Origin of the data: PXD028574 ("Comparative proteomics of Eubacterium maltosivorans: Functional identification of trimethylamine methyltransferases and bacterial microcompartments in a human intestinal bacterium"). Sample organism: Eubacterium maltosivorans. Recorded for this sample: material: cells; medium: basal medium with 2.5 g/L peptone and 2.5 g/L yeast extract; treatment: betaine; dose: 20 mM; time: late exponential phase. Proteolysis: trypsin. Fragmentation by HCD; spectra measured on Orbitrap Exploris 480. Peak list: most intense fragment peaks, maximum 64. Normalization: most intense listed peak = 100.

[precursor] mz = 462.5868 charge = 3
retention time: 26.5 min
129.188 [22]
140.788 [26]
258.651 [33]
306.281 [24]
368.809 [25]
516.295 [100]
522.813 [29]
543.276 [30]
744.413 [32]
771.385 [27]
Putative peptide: KDGEIVEVPMLR (confidence 0.90)
Molecular formula: C60H104N16O19S
Cleavages seen: 3 of 11
Source protein: V-type ATP synthase alpha chain (atpA, A0A4P9CF48)
Taxon: Eubacterium maltosivorans
Stretches of unproven order: K1-I5, V6-E7, P9-R12
Peaks accounted for: 258.651 is y4(2+); 516.295 is y4; 543.276 is b5; 771.385 is b7